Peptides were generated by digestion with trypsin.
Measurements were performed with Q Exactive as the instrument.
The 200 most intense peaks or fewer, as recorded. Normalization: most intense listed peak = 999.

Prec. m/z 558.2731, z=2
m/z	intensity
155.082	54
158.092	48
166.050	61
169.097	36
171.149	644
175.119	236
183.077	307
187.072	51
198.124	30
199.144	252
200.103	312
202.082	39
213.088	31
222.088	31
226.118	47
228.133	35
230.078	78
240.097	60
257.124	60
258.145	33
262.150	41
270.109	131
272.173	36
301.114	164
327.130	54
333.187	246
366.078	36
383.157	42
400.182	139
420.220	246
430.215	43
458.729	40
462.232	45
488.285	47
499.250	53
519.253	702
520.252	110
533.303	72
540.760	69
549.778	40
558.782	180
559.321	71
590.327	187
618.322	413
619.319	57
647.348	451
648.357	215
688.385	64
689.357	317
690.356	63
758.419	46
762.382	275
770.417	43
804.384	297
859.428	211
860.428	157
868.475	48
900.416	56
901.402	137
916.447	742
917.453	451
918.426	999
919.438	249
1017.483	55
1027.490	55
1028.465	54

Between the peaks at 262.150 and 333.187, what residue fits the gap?
For a gap of 71.037, the match is alanine (A), with residue mass 71.037.

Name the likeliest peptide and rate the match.
AQGPDGGLSASR
Probability: 99%

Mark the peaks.
y1 (175.119), y2 (262.150), y3 (333.187), y4 (420.220), y5 (533.303), y6 (590.327), y7 (647.348), y8 (762.382), y9 (859.428), y9 2+ (430.215), y10 (916.447), y10 2+ (458.729), b2 (200.103), b3 (257.124), y1-NH3 (158.092), y11-NH3 (1027.490), b2-NH3 (183.077), b3-NH3 (240.097), internal GGL (228.133), internal DGG (230.078), internal GLS (258.145), internal GPD (270.109), internal GPDG (327.130), y7 13C (648.357), y9 13C (860.428), y10 13C (917.453)

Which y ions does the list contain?
y1, y2, y3, y4, y5, y6, y7, y8, y9 and y10.

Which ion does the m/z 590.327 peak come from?
The ion y6 accounts for m/z 590.327: the last 6 residues (GLSASR), charge 1+.